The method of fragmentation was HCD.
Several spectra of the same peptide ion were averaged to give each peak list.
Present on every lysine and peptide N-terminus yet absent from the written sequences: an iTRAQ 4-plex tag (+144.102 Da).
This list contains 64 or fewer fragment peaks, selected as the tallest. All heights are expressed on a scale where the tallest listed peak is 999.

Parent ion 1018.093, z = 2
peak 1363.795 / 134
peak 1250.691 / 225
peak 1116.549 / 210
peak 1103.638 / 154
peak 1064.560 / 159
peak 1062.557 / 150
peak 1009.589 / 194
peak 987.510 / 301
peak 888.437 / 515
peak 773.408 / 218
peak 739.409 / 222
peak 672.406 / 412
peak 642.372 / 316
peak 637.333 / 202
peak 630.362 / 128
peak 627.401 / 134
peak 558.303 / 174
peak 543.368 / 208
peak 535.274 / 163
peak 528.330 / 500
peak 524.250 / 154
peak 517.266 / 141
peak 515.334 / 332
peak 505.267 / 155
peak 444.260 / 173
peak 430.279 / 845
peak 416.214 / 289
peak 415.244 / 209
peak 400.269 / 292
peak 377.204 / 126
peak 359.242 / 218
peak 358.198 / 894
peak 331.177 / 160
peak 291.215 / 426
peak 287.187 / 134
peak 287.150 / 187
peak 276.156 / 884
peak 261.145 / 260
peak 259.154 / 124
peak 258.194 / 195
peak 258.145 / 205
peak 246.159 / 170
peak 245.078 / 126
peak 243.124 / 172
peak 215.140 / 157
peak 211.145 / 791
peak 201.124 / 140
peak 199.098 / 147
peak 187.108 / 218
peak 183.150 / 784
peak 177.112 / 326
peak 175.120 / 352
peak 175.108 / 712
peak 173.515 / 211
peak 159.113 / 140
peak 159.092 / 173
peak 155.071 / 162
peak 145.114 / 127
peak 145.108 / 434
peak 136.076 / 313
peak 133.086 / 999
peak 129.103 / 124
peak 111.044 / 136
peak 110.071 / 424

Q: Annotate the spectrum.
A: 175.12 (y1), 515.33 (y4), 630.36 (y5), 1103.64 (y8), 1250.69 (y9), 1363.80 (y10), 246.16 (b1), 359.24 (b2), 430.28 (b3), 543.37 (b4), 672.41 (b5), 1009.59 (p-NH3^2+), 145.11 (whole tag)

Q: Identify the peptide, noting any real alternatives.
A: TLAIELFNSKDNLIR
Confidence: 0.99

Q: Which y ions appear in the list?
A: y1, y4, y5, y8, y9 and y10.

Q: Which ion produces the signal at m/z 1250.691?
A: That's y9 at m/z 1250.691, in other words the last 9 residues (FNSKDNLIR), charge 1+.